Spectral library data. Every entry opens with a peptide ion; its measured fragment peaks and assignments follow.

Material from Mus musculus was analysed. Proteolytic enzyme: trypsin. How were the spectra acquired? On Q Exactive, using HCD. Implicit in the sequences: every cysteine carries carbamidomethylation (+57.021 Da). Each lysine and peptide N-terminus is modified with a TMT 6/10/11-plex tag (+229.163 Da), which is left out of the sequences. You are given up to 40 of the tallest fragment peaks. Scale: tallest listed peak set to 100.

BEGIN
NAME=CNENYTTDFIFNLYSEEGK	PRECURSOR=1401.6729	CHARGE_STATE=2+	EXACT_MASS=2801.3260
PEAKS
100.1038   3
101.1005   5
120.0811   19 [immonium F]
136.0759   13 [immonium Y]
176.1600   6
186.1529   9
188.1599   9
217.0976   4
229.1675   3
230.1705   100 [whole tag]
235.1079   8
262.1193   7 [FN internal]
299.1921   3
362.2056   31 [a1]
376.2761   19 [y1]
390.2010   34 [b1]
433.2977   46 [y2]
473.3300   4
476.2504   13 [a2]
504.2446   26 [b2]
544.3287   4 [y3-H2O]
562.3418   20 [y3]
605.2923   22 [a3]
633.2872   26 [b3]
673.3711   8 [y4-H2O]
691.3826   9 [y4]
702.3053   3
719.3348   9 [a4]
747.3301   36 [b4]
778.4138   25 [y5]
882.3981   18 [a5]
910.3949   25 [b5]
941.4785   12 [y6]
966.4098   4
983.4488   3 [a6]
1011.4365   7 [b6]
1054.5627   8 [y7]
1210.4917   3 [b8-NH3]
1227.5157   18 [b8]
1575.8190   8 [y11]
END
Assignment confidence: 0.99

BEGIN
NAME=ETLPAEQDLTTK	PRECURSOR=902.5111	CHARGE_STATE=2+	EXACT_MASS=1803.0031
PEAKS
116.0709   9
136.0758   13
175.1190   18
176.1596   6
186.1532   7
188.1599   10
230.1703   100 [whole tag]
288.2031   12
298.1397   5 [PAE internal]
301.2441   13
329.2388   19
331.2182   20 [a1]
359.2128   46 [b1]
376.2759   35 [y1]
416.2340   14
428.3070   17
432.2660   18 [a2]
442.2486   11 [b2-H2O]
460.2608   81 [b2]
477.3235   23 [y2]
488.2839   10
501.3239   6
529.3185   10
545.3506   25 [a3]
555.3339   8 [b3-H2O]
557.3501   14
573.3448   39 [b3]
578.3716   20 [y3]
628.3400   5
668.3694   6
691.4554   27 [y4]
870.4748   5 [b6]
870.9687   9
893.5017   5 [precursor-H2O^2+]
934.5357   6 [y6]
1113.5614   6 [b8]
1114.5636   7 [b8 isotope]
1184.5878   7
1231.6743   20 [y9]
1647.8772   5
END
Assignment confidence: 0.99